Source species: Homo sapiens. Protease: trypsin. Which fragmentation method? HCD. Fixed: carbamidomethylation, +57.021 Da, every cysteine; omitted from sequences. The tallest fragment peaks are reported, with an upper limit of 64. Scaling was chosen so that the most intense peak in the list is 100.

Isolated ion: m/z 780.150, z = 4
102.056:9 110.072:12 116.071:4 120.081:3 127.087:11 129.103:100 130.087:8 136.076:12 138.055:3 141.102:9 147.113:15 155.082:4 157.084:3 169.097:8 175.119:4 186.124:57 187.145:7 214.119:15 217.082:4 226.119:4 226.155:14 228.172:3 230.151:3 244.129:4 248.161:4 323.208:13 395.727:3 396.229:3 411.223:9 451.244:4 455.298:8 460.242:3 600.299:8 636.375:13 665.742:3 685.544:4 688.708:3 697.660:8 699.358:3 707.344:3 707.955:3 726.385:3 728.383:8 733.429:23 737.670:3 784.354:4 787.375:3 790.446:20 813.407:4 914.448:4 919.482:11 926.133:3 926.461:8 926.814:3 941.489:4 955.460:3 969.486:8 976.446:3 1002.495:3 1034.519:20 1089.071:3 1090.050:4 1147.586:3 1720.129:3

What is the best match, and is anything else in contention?
- NVKLNEDKPKETKSEETLDEGPPKYTK | 90%

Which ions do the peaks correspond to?
102.06 -> Imm-E | 116.07 -> y2-17(2+) | 127.09 -> GP-28 internal | 129.10 -> y1-18 | 130.09 -> y1-17 | 136.08 -> Imm-Y | 147.11 -> y1 | 155.08 -> GP internal | 186.12 -> a2 | 214.12 -> b2 | 217.08 -> SE internal | 226.16 -> KP internal | 228.17 -> VK internal | 230.15 -> y2-18 | 244.13 -> DK internal | 248.16 -> y2 | 323.21 -> PPK internal | 395.73 -> y7(2+) | 411.22 -> y3 | 451.24 -> y8-18(2+) | 455.30 -> b4 | 460.24 -> y8(2+) | 636.38 -> y5 | 726.39 -> y19(3+) | 733.43 -> y6 | 790.45 -> y7 | 813.41 -> b7 | 919.48 -> y8 | 926.13 -> y24(3+) | 926.46 -> b16-18(2+) | 941.49 -> b8 | 1034.52 -> y9 | 1089.07 -> y19(2+) | 1147.59 -> y10